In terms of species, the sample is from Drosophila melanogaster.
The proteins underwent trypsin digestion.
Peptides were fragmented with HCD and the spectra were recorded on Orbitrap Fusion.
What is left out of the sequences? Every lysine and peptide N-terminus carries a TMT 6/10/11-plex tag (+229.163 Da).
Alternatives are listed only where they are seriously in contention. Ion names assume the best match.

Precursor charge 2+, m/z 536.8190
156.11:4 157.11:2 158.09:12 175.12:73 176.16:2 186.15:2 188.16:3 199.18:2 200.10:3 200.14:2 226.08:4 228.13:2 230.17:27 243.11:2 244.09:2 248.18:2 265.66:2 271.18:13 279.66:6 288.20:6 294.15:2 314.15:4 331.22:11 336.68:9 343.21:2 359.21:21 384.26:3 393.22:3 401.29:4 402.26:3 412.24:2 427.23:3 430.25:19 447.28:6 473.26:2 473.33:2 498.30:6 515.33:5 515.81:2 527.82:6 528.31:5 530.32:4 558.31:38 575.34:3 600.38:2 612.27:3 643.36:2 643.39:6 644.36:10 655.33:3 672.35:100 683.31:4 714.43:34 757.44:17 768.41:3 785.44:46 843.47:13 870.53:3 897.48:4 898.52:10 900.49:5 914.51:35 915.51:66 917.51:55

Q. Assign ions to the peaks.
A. 175.12 -> y1, 288.20 -> y2, 401.29 -> y3, 515.33 -> y4, 643.39 -> y5, 714.43 -> y6, 359.21 -> b1, 430.25 -> b2, 558.31 -> b3, 672.35 -> b4, 785.44 -> b5, 898.52 -> b6, 157.11 -> y1-H2O, 158.09 -> y1-NH3, 271.18 -> y2-NH3, 384.26 -> y3-NH3, 498.30 -> y4-NH3, 412.24 -> b2-H2O, 655.33 -> b4-NH3, 768.41 -> b5-NH3, 331.22 -> a1, 402.26 -> a2, 530.32 -> a3, 644.36 -> a4, 757.44 -> a5, 870.53 -> a6, 527.82 -> precursor-H2O(2+), 528.31 -> precursor-NH3(2+), 200.10 -> int. AQ, 200.14 -> int. NL-CO, 228.13 -> int. NL, 243.11 -> int. QN, 314.15 -> int. AQN, 427.23 -> int. AQNL, 230.17 -> cleaved tag

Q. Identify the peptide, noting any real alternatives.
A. {"EAQNLLR": "99%"}

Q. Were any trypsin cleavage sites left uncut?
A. No site was missed.

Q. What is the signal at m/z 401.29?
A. mz=401.29; ion=y3; description=the last 3 residues (LLR), charge 1+